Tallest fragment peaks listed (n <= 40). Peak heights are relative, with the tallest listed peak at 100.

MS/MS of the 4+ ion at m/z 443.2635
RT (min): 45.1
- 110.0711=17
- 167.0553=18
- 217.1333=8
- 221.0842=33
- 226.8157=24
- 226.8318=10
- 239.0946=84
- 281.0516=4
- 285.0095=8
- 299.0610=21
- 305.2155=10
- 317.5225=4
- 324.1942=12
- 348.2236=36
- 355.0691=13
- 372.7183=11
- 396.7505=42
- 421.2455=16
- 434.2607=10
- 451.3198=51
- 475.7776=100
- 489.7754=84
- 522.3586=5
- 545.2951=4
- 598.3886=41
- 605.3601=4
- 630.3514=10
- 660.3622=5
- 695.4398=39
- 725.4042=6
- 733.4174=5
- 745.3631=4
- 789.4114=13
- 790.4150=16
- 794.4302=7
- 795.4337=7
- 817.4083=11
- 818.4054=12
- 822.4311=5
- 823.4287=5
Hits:
1) [+304.2071]-EGRPPHPPFK[+304.2071], firm
PTMs: a TMTpro tag on the N-terminus and a TMTpro tag on K10
Elemental formula: C70[13C]14H130N18[15N]4O19
Precursor error: +0.9 ppm
Bonds covered: 8 of 9
Taxon: Bdellovibrio bacteriovorus
Fragment annotation: imm. H 110.07, cleaved tag 305.22, b3++ 324.19, y3++ 348.22, b4++ 372.72, y4++ 396.75, b5++ 421.25, b1 434.26, y1 451.32, b6++ 489.78, y2 598.39, b3-NH3 630.35, b9++ 660.36, y3 695.44

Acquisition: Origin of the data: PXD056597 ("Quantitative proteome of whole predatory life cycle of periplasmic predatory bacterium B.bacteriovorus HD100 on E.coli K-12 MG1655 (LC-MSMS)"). The sample is from Bdellovibrio bacteriovorus HD100. The sample: strain: HD100 and K-12 MG1655; material: cell pellet; genotype: wild type; medium: Ca/HEPES buffer. The proteins underwent trypsin digestion. Measured on Orbitrap Fusion Lumos.